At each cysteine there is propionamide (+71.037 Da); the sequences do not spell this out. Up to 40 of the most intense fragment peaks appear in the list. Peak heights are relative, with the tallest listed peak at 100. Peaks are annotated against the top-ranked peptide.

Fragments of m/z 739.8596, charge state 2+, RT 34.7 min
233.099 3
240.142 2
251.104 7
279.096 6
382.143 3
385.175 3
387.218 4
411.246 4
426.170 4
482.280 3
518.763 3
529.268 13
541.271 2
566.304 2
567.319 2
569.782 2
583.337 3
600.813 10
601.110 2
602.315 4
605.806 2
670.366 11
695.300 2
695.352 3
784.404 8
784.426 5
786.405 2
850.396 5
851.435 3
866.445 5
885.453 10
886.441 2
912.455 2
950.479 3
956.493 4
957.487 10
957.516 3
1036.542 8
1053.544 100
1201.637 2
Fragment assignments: 411.246 y3 +VHR | 482.280 y4 +A | 583.337 y5 +T | 670.366 y6 +S | 784.404 y7 +N | 885.453 y8 +T | 956.493 y9 +A | 1053.544 y10 +P | 600.813 y11^2 +F | 279.096 b2 +DY | 426.170 b3 +F | 695.300 b6 +PAT | 566.304 y5-NH3 | 518.763 y10-NH3^2 | 251.104 a2
Peptide matches:
- DYFPATNSTAVHR 99%
Molecular formula: C65H95N19O21; Mass error: +6.5 ppm; Bond coverage: 9 of 12; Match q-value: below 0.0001; Protein: BAI1-associated protein 3 (BAIAP3, O94812); Protein positions: 521-533; Species: Homo sapiens; Observed mass: 1477.705 Da

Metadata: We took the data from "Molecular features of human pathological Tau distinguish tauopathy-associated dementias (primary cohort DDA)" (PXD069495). The sample is from Homo sapiens. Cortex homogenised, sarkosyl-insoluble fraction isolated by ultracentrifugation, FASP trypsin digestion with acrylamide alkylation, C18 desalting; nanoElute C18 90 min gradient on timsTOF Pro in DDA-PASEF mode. Experimental condition: material: cerebral cortex; clinical group: chronic traumatic encephalopathy; extract: sarkosyl-insoluble fraction. The protease used was trypsin. The instrument in this experiment was timsTOF Pro.